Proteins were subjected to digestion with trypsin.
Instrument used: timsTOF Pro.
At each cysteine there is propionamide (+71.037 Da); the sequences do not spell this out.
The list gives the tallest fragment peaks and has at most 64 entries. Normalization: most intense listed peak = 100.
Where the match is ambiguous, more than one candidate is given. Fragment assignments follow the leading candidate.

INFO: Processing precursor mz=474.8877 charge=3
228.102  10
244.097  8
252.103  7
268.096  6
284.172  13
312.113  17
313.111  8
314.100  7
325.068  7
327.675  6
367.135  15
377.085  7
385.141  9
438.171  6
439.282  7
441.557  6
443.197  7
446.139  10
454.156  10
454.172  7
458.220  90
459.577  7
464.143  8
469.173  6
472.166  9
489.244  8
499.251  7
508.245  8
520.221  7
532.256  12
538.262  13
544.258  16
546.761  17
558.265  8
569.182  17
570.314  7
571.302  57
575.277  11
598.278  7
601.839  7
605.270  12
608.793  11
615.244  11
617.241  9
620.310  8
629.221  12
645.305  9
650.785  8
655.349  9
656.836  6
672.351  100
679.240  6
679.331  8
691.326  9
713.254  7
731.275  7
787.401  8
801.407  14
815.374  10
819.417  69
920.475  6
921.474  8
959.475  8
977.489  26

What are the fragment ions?
284.172 -> y2, 458.220 -> y3, 571.302 -> y4, 672.351 -> y5, 819.417 -> y6, 920.475 -> y7, 977.489 -> y8, 489.244 -> y8++, 546.761 -> y9++, 327.675 -> y5-H2O++, 801.407 -> y6-H2O, 959.475 -> y8-H2O, 313.111 -> b3-H2O, 314.100 -> b3-NH3, 312.113 -> internal-CH

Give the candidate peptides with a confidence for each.
SNEDGTFTICHK
Certainty: high, 99%